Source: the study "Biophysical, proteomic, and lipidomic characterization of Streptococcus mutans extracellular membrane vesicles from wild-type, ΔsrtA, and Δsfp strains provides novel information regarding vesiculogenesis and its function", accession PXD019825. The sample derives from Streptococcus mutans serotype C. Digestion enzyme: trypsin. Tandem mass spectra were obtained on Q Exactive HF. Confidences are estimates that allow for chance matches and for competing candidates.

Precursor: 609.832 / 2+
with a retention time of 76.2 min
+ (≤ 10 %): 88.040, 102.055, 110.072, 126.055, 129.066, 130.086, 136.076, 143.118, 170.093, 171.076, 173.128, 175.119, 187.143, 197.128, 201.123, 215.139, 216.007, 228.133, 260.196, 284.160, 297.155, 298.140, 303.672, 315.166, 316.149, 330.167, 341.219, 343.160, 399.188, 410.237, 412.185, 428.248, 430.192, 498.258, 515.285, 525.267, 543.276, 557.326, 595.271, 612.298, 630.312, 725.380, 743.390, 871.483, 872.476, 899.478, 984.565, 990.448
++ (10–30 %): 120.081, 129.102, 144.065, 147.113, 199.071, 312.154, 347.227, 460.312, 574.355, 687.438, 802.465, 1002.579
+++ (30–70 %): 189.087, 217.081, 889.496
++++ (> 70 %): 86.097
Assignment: DTLSDINLSIK (99%)
Modifications: none
Molecular formula: C52H91N13O20
Calculated mass: 1217.6503 Da
Protein: Peptide cleavage/export ABC transporter (IGS65_006450, A0AAX1K0V4)
Neutral mass: 1217.649 Da
Peak annotations:
y1 147.113
y2 260.196
y3 347.227
y4 460.312
y5 574.355
y6 687.438
y7 802.465
y8 889.496
y9 1002.579
b2 217.081
b3 330.167
y1-H2O 129.102
y1-NH3 130.086
y5-NH3 557.326
y8-H2O 871.483
y8-NH3 872.476
y9-H2O 984.565
b2-H2O 199.071
b3-H2O 312.154
b4-H2O 399.188
a1 88.040
a2 189.087
internal LS-CO 173.128
internal TL-CO 187.143
internal TL-H2O 197.128
internal LS 201.123
internal TL 215.139
internal IN 228.133
internal NLS-H2O 297.155
internal LSD-H2O 298.140
internal NLS 315.166
internal LSD 316.149
internal INL 341.219
internal DIN 343.160
internal INLS 428.248
internal SDIN 430.192
immonium L/I 86.097